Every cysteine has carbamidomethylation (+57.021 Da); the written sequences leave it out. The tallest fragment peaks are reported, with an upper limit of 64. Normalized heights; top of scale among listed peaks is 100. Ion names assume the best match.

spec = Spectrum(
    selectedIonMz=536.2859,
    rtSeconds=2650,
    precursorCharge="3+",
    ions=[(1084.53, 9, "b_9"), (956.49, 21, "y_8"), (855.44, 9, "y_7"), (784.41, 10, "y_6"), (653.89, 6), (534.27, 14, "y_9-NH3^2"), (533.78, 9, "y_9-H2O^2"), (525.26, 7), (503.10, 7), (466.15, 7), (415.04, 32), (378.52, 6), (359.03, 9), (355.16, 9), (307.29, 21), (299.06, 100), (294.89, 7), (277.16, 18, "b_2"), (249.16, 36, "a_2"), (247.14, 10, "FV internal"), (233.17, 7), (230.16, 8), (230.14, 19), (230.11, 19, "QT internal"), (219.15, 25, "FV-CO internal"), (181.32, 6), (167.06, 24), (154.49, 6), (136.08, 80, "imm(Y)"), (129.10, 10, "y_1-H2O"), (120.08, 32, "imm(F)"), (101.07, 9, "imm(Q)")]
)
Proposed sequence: YLFVQTANFYRGK - fairly confident
Modified residues: none; Bond coverage: 5 of 12; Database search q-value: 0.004; Source protein: Hemelipoglyco-carrier protein CP3 (cp3, A0A0D3RJ94); Protein's organism: Ixodes ricinus; Neutral mass: 1605.836 Da

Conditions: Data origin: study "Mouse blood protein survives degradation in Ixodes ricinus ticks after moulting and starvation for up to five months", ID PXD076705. Species sampled: Ixodes ricinus. The study asks whether mouse blood proteins taken up by Ixodes ricinus larvae persist through moulting into nymphs and during later starvation, which is relevant to alpha-Gal sensitisation by ticks. Larvae were fed on mice and moulted into nymphs, and pooled nymphs were analysed at 0, 10 and 20 weeks of starvation. Unfed larvae served as the negative control. Recorded for this sample: material: whole tick protein extract (pooled ticks). Proteins were subjected to digestion with trypsin. Peptides were fragmented with HCD and the spectra were recorded on Q Exactive HF.